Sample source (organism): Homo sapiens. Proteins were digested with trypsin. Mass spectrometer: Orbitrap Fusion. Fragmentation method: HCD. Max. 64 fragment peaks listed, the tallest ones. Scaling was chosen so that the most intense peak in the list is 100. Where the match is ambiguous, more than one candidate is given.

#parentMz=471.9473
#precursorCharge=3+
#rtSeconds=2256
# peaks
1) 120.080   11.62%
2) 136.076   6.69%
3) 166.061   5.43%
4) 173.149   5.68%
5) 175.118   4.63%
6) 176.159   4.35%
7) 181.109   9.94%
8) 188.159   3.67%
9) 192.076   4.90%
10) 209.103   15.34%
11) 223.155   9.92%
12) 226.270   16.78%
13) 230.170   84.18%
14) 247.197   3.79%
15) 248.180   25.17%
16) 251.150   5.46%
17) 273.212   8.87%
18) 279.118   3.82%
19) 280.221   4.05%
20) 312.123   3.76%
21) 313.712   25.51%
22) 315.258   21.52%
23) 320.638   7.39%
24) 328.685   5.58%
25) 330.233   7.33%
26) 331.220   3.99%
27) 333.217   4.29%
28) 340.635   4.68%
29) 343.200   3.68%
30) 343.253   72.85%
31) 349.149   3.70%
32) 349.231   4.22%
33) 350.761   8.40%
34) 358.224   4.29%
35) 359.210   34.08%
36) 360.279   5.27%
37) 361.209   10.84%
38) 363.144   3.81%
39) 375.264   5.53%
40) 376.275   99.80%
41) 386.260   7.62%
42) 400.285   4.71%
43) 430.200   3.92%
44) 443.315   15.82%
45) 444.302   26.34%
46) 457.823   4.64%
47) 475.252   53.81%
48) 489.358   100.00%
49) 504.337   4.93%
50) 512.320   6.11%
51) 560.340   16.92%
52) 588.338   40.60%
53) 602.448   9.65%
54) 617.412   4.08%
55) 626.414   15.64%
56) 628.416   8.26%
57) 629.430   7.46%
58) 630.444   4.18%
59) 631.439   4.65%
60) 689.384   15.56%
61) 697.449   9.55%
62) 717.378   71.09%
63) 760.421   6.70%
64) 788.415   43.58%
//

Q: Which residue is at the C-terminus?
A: Lysine (K)

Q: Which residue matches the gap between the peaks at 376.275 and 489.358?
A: The interval measures 113.083 and matches leucine or isoleucine (L/I), residue mass 113.084.

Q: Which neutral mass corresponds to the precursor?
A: With 1.00728 as the proton mass, (m/z − 1.00728) × 3 = 1412.820 Da.

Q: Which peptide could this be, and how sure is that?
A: (tmt)-MNLEAHLK(tmt)
Match probability: 99%

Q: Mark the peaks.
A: 181.11 [int(AH-CO)]; 209.10 [int(AH)]; 223.16 [int(HL-CO)]; 230.17 [whole tag]; 251.15 [int(HL)]; 313.71 [y3(2+)]; 333.22 [a1]; 349.23 [y4(2+)]; 361.21 [b1]; 376.28 [y1]; 475.25 [b2]; 489.36 [y2]; 560.34 [a3]; 588.34 [b3]; 626.41 [y3]; 689.38 [a4]; 697.45 [y4]; 717.38 [b4]; 760.42 [a5]; 788.42 [b5]

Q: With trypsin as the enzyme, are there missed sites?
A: Zero missed sites.

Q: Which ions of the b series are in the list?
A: b1, b2, b3, b4 and b5.

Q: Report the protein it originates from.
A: E3 ubiquitin-protein ligase TRAF7 (TRAF7, Q6Q0C0), residues 245 to 252.

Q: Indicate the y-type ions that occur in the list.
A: y1, y2, y3 and y4.